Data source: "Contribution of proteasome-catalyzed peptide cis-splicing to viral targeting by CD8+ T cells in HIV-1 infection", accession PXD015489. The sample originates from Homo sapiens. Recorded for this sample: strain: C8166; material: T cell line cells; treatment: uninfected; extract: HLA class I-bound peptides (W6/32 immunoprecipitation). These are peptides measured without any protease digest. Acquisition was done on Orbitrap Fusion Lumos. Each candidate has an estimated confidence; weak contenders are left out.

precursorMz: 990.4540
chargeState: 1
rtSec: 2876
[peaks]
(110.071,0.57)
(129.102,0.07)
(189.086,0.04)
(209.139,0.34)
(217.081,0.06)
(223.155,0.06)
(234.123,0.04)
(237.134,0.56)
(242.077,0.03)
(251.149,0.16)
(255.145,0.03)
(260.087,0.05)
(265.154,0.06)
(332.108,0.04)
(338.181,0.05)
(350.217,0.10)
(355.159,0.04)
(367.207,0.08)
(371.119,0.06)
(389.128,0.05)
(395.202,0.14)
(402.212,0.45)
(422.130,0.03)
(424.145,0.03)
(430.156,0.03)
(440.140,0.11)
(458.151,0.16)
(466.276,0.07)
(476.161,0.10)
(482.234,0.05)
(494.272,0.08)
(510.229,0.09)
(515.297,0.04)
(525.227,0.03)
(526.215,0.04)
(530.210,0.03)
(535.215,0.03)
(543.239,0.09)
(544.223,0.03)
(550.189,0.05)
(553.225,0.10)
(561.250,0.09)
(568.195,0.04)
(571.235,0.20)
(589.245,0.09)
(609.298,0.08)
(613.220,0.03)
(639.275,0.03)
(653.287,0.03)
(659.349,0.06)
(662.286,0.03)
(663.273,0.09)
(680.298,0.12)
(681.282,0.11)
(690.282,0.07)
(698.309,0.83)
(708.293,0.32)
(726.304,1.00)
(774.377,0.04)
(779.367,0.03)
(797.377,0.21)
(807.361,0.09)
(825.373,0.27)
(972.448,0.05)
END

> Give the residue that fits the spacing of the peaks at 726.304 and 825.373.
They sit 99.069 apart, and that matches valine (V) (residue mass 99.068).

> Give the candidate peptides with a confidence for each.
* SEDGSLHVF, almost certain

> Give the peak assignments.
imm(H) (110.071), a2 (189.086), internal HV-CO (209.139), b2 (217.081), internal LH-CO (223.155), internal HV (237.134), internal DGS-H2O (242.077), internal LH (251.149), internal DGS (260.087), y2 (265.154), b3 (332.108), internal SLH (338.181), internal LHV (350.217), b4-H2O (371.119), b4 (389.128), internal GSLH (395.202), y3 (402.212), b5-H2O (458.151), b5 (476.161), y4 (515.297), a6 (561.250), b6-H2O (571.235), b6 (589.245), y6 (659.349), a7 (698.309), b7-H2O (708.293), b7 (726.304), y7 (774.377), a8 (797.377), b8-H2O (807.361), b8 (825.373), prec-H2O (972.448)

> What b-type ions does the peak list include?
b2, b3, b4, b5, b6, b7 and b8.